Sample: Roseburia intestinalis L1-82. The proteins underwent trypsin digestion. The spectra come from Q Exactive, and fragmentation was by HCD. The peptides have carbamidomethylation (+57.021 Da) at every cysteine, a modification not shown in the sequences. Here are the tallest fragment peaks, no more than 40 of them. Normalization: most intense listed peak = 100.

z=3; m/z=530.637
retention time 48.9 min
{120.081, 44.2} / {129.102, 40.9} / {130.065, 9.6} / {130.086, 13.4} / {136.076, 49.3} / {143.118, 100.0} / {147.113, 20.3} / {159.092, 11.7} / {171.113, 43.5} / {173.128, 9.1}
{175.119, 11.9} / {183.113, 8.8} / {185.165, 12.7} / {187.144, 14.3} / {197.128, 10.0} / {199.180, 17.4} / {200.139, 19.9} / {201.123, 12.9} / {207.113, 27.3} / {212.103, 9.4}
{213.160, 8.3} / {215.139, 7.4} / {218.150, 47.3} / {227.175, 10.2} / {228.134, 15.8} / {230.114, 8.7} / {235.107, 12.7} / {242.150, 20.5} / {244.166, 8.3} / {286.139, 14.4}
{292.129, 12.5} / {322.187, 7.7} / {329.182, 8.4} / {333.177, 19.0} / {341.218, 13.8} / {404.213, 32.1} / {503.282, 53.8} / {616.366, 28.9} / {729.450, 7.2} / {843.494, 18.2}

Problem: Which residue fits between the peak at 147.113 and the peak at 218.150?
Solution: Peak-to-peak difference 71.037; matches alanine (A), residue mass 71.037.

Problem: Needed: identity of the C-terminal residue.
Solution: That is lysine (K).

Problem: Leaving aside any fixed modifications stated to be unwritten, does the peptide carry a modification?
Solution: The answer is no.

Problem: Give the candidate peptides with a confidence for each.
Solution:
#1 GIAYQTLNLLVADAK - 99%

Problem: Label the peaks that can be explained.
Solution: 147.113 = y1+, 218.150 = y2+, 333.177 = y3+, 404.213 = y4+, 503.282 = y5+, 616.366 = y6+, 729.450 = y7+, 843.494 = y8+, 171.113 = b2+, 242.150 = b3+, 129.102 = y1-H2O+, 130.086 = y1-NH3+, 200.139 = y2-H2O+, 201.123 = y2-NH3+, 143.118 = a2+, 185.165 = internal LV-CO, 187.144 = internal TL-CO, 197.128 = internal TL-H2O, 199.180 = internal LL-CO, 207.113 = internal AY-CO, 212.103 = internal QT-H2O, 213.160 = internal LV, 215.139 = internal TL, 227.175 = internal LL, 228.134 = internal LN, 230.114 = internal QT, 235.107 = internal AY, 286.139 = internal VAD, 292.129 = internal YQ, 329.182 = internal TLN, 341.218 = internal LNL, 136.076 = immonium Y

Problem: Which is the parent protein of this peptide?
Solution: Acetyltransferase, GNAT family (ysnE, C7GHE5), residues 105 to 119.

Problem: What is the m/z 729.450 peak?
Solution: The peak at m/z 729.450 belongs to y7+, i.e. the last 7 residues (LLVADAK), charge 1+.

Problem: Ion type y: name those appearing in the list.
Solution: y1, y2, y3, y4, y5, y6, y7 and y8.

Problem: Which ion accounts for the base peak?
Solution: The signal at m/z 143.118 corresponds to a2+, namely the first 2 residues (GI), charge 1+, minus CO.